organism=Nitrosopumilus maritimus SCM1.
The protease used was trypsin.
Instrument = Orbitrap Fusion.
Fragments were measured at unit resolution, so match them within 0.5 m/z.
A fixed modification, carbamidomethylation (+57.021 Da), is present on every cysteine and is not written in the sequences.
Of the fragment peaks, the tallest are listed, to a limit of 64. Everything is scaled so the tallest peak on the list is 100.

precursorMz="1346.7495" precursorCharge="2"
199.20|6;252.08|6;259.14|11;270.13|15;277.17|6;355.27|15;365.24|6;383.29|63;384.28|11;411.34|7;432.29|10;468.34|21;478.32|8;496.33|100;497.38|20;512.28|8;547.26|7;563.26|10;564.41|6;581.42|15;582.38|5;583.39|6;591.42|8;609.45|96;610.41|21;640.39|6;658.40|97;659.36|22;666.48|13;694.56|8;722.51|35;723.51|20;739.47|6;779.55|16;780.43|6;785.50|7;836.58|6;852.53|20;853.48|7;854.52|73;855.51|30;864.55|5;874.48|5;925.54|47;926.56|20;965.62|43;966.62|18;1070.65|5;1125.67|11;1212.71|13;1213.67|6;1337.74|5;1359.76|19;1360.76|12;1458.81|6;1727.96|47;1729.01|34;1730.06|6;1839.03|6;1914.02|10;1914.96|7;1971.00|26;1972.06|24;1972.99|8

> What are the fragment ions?
* 355.27 = a4
* 365.24 = b4-H2O
* 383.29 = b4
* 384.28 = b4 M+1
* 432.29 = y4
* 468.34 = a5
* 478.32 = b5-H2O
* 496.33 = b5
* 497.38 = b5 M+1
* 581.42 = a6
* 591.42 = b6-H2O
* 609.45 = b6
* 610.41 = b6 M+1
* 640.39 = y6-H2O
* 658.40 = y6
* 659.36 = y6 M+1
* 694.56 = a7
* 722.51 = b7
* 723.51 = b7 M+1
* 739.47 = y7-H2O
* 779.55 = b8
* 836.58 = b9
* 854.52 = y8
* 855.51 = y8 M+1
* 864.55 = y17^2
* 925.54 = y9
* 926.56 = y9 M+1
* 965.62 = b10
* 966.62 = b10 M+1
* 1125.67 = y11
* 1212.71 = y12
* 1213.67 = y12 M+1
* 1337.74 = precursor-H2O^2
* 1359.76 = y13
* 1360.76 = y13 M+1
* 1458.81 = y14
* 1727.96 = y17
* 1729.01 = y17 M+1
* 1914.02 = y19
* 1914.96 = y19 M+1
* 1971.00 = y20
* 1972.06 = y20 M+1

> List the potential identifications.
IPTAIIIGGEPATVFSSIAPVPEGLDK [99%]